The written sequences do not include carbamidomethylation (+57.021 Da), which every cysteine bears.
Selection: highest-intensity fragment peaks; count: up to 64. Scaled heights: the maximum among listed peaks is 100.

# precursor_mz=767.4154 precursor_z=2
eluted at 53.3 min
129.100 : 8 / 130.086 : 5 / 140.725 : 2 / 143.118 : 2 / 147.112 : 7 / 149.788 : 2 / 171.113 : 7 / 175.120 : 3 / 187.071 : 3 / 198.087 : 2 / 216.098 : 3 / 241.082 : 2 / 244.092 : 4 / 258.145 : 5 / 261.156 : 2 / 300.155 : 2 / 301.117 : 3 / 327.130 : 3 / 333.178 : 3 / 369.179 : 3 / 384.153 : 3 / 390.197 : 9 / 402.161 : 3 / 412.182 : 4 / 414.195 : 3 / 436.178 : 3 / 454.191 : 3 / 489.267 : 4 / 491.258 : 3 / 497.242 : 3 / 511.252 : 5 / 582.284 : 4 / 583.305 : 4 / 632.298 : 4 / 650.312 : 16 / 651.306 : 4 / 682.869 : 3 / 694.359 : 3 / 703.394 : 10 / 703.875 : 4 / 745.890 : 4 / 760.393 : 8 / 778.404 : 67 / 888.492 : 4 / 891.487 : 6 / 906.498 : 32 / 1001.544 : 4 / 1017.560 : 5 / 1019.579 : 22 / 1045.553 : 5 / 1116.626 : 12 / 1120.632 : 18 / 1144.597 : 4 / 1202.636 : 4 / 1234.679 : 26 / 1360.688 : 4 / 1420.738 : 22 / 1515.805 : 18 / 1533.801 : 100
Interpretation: unidentified
Observed mass: 1532.816 Da

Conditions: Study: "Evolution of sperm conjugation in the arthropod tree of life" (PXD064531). Recorded for this sample: organism: Cuerna striata; material: spermatostyles (pooled from several males); extract: SDS-PAGE gel slice, in-gel tryptic digest; fraction: gel slice 3. Digestion enzyme: trypsin. The spectra were recorded on Orbitrap Fusion Lumos.